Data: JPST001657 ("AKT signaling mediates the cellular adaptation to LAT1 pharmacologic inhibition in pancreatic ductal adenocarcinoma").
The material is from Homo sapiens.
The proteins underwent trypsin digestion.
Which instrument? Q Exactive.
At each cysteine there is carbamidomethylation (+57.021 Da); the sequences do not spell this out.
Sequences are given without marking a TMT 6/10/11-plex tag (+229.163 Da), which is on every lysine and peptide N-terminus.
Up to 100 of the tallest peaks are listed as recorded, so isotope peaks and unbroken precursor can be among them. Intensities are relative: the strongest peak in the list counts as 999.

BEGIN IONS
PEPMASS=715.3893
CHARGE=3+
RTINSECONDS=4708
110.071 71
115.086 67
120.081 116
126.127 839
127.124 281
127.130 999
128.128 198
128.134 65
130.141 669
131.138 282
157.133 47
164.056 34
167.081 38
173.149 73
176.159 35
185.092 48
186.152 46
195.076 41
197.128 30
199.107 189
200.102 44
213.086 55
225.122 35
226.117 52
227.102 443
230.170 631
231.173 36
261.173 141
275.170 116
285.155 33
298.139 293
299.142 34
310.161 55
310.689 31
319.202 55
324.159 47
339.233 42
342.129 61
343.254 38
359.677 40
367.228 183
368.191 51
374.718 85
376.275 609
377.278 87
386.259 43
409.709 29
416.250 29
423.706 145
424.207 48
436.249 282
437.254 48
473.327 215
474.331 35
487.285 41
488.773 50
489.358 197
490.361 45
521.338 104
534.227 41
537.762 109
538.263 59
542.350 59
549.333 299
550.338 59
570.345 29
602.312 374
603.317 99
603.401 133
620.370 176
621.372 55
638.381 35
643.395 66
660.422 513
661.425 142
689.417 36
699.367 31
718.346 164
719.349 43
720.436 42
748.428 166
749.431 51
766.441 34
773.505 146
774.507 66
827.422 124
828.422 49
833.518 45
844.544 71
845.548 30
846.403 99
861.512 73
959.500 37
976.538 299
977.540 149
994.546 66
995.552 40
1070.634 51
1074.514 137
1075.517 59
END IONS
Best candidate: HS(ph)IAQLDPEALGNIK
Estimated probability: 0.99
Elemental formula: C86[13C]8H157N22[15N]2O30P
Calculated monoisotopic mass: 2143.1444 Da
Precursor mass error: +0.8 ppm
Organism: Homo sapiens
Precursor neutral mass: 2143.146 Da
Matched peaks: 110.071 (H immonium), 126.127 (tag reporter), 127.124 (tag reporter), 127.130 (tag reporter), 128.128 (tag reporter), 128.134 (tag reporter), 130.141 (tag reporter), 131.138 (tag reporter), 185.092 (internal-DP-CO), 199.107 (internal-PE-CO), 200.102 (internal-AQ), 213.086 (internal-DP), 227.102 (internal-PE), 230.170 (intact tag), 231.173 (intact tag isotope), 275.170 (b3-H3PO4++), 285.155 (internal-LGN), 298.139 (internal-PEA), 299.142 (internal-PEA isotope), 310.689 (b4-H3PO4++), 324.159 (b3++), 339.233 (a1), 342.129 (internal-DPE), 359.677 (b4++), 367.228 (b1), 374.718 (b5-H3PO4++), 376.275 (y1), 377.278 (y1 isotope), 423.706 (b5++), 424.207 (b5++ isotope), 436.249 (b2-H3PO4), 437.254 (b2-H3PO4 isotope), 488.773 (b7-H3PO4++), 489.358 (y2), 490.361 (y2 isotope), 534.227 (b2), 537.762 (b7++), 538.263 (b7++ isotope), 549.333 (b3-H3PO4), 550.338 (b3-H3PO4 isotope), 603.401 (y3), 620.370 (b4-H3PO4), 621.372 (b4-H3PO4 isotope), 643.395 (y4-NH3), 660.422 (y4), 661.425 (y4 isotope), 718.346 (b4), 719.349 (b4 isotope), 748.428 (b5-H3PO4), 749.431 (b5-H3PO4 isotope), 773.505 (y5), 774.507 (y5 isotope), 844.544 (y6), 845.548 (y6 isotope), 846.403 (b5), 861.512 (b6-H3PO4), 976.538 (b7-H3PO4), 977.540 (b7-H3PO4 isotope), 1070.634 (y8), 1074.514 (b7), 1075.517 (b7 isotope)